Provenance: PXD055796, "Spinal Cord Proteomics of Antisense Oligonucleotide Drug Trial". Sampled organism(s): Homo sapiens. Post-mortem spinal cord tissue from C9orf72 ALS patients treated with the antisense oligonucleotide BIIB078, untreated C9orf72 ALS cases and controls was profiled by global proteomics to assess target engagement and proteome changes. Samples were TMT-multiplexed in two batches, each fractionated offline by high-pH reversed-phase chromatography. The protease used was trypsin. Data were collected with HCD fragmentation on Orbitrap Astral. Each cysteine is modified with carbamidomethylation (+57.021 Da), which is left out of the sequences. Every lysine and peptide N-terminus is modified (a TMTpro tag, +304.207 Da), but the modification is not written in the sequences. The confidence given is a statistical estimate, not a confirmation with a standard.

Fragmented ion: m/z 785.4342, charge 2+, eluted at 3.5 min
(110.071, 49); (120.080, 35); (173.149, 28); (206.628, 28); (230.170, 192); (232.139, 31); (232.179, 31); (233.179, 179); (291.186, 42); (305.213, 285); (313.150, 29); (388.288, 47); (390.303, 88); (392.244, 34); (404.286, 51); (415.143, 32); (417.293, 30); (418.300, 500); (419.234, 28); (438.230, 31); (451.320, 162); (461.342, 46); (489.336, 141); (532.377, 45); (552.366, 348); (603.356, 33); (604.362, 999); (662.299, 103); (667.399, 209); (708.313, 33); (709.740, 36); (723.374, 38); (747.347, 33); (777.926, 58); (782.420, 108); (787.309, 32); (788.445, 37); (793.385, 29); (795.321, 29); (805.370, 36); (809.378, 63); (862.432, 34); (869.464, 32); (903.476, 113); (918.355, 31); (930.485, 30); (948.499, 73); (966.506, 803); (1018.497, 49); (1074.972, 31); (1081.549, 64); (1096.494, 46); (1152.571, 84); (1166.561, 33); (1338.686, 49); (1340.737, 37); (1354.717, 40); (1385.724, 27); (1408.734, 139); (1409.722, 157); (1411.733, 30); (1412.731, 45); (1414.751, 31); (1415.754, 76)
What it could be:
  LADPSDDTK 99%
Modifications: only the fixed ones; Elemental formula: C55[13C]14H114N12[15N]4O24; Error: -0.3 ppm; Matched intensity: 65%; Bonds covered: 8 of 8; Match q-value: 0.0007; Peptide ends: one end was not made by the enzyme; Order not shown by the fragments: none
Peak identities:
(110.071, 49) ?; (120.080, 35) ?; (173.149, 28) ?; (206.628, 28) ?; (230.170, 192) ?; (232.139, 31) ?; (232.179, 31) ?; (233.179, 179) ?; (291.186, 42) ?; (305.213, 285) whole tag; (313.150, 29) ?; (388.288, 47) ?; (390.303, 88) a1; (392.244, 34) ?; (404.286, 51) ?; (415.143, 32) internal DPSD; (417.293, 30) ?; (418.300, 500) b1; (419.234, 28) ?; (438.230, 31) ?; (451.320, 162) y1; (461.342, 46) a2; (489.336, 141) b2; (532.377, 45) ?; (552.366, 348) y2; (603.356, 33) ?; (604.362, 999) b3; (662.299, 103) ?; (667.399, 209) y3; (708.313, 33) ?; (709.740, 36) ?; (723.374, 38) ?; (747.347, 33) ?; (777.926, 58) ?; (782.420, 108) y4; (787.309, 32) ?; (788.445, 37) b5; (793.385, 29) ?; (795.321, 29) ?; (805.370, 36) ?; (809.378, 63) ?; (862.432, 34) ?; (869.464, 32) y5; (903.476, 113) b6; (918.355, 31) ?; (930.485, 30) ?; (948.499, 73) y6-H2O; (966.506, 803) y6; (1018.497, 49) b7; (1074.972, 31) ?; (1081.549, 64) y7; (1096.494, 46) ?; (1152.571, 84) y8; (1166.561, 33) ?; (1338.686, 49) ?; (1340.737, 37) ?; (1354.717, 40) ?; (1385.724, 27) ?; (1408.734, 139) ?; (1409.722, 157) ?; (1411.733, 30) ?; (1412.731, 45) ?; (1414.751, 31) ?; (1415.754, 76) ?